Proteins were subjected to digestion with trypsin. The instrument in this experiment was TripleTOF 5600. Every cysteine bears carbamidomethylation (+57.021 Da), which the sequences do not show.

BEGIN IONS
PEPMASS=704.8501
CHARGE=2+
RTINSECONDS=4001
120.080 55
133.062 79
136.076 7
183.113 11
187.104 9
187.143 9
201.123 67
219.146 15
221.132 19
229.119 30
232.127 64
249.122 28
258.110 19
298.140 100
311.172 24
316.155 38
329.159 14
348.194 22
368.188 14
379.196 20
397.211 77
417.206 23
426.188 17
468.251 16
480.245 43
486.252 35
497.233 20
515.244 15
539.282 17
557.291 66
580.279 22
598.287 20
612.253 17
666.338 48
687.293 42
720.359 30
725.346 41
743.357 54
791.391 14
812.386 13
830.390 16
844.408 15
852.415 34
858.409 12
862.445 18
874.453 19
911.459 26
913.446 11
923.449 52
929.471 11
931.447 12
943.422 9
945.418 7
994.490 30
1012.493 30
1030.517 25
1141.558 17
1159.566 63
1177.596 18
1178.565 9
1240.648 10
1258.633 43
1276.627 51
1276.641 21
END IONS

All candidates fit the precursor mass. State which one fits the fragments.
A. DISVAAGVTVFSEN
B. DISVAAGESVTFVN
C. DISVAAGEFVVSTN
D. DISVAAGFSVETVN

Pick B, DISVAAGESVTFVN. Matched ions (b and y): 9 for A, 18 for B, 11 for C and 11 for D.

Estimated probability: 0.99
Peaks accounted for: 298.14 -> b3-H2O | 133.06 -> y1 | 397.21 -> b4-H2O | 201.12 -> a2 | 557.29 -> b6 | 232.13 -> y2 | 1159.57 -> b12-H2O | 120.08 -> immonium F | 743.36 -> b8 | 923.45 -> y9 | 666.34 -> y6 | 480.25 -> y4 | 1258.63 -> b13-H2O | 725.35 -> b8-H2O | 316.16 -> b3 | 486.25 -> b5 | 852.42 -> y8 | 229.12 -> b2 | 994.49 -> y10 | 1012.49 -> b11-H2O | 249.12 -> int. TF | 911.46 -> b10-H2O | 1030.52 -> b11 | 348.19 -> int. VTF | 1276.64 -> b13 | 379.20 -> y3 | 258.11 -> int. AGE | 1177.60 -> b12 | 539.28 -> b6-H2O | 468.25 -> b5-H2O | 830.39 -> b9 | 812.39 -> b9-H2O | 929.47 -> b10